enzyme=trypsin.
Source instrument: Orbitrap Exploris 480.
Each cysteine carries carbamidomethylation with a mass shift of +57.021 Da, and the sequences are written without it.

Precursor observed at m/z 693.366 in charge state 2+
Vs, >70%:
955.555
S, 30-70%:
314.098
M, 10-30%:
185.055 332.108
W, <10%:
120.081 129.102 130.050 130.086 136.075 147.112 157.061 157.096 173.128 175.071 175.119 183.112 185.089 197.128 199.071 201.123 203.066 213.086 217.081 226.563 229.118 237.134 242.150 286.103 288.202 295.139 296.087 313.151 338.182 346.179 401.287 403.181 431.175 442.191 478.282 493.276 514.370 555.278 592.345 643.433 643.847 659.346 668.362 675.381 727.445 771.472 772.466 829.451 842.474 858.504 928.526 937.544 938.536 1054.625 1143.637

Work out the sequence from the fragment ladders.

The 2+ precursor at m/z 693.366 corresponds to a neutral mass of 1384.717 Da.

The y ions, taken from the C-terminus, build up from water plus a proton (19.018):
y1 175.119: +156.101 = R
y2 288.202: +113.083 = L/I
y3 401.287: +113.085 = L/I
y4 514.370: +113.083 = L/I
y6 771.472: +257.102 = tentatively A + W, or C(+57.02) + P, or E + Q, order unknown
y7 858.504: +87.032 = S
y8 955.555: +97.051 = P
y9 1054.625: +99.070 = V
Step from the final y ion to the whole peptide (MH+): 331.10 = a gap (residues unknown)

b ions: N-terminus first, starting mass one proton (1.007):
b2 203.066: +202.059 = tentatively A + M, or D + S, order unknown
b3 332.108: +129.042 = E
b4 431.175: +99.067 = V

Reading, N- to C-terminus: [202.059 Da]EVPS[257.102 Da]LLLR (unresolved stretches are given as masses). Each L may be isoleucine.

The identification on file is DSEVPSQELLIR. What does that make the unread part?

Gap 202.059 -> DS (202.059)
Gap 257.102 -> QE (257.101)
The whole peptide comes to 1384.720 Da, against 1384.717 measured.

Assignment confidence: 0.99
Marked peaks: 175.07 -> a2; 175.12 -> y1; 185.06 -> b2-H2O; 197.13 -> internal-VP; 199.07 -> internal-SE-H2O; 201.12 -> internal-EV-CO; 203.07 -> b2; 217.08 -> internal-SE; 229.12 -> internal-EV; 288.20 -> y2; 295.14 -> internal-PSQ-H2O; 313.15 -> internal-PSQ; 314.10 -> b3-H2O; 332.11 -> b3; 401.29 -> y3; 403.18 -> a4; 431.18 -> b4; 442.19 -> internal-PSQE; 478.28 -> y8(2+); 514.37 -> y4; 555.28 -> internal-PSQEL; 668.36 -> internal-PSQELL; 771.47 -> y6; 858.50 -> y7; 937.54 -> y8-H2O; 938.54 -> y8-NH3; 955.56 -> y8; 1054.63 -> y9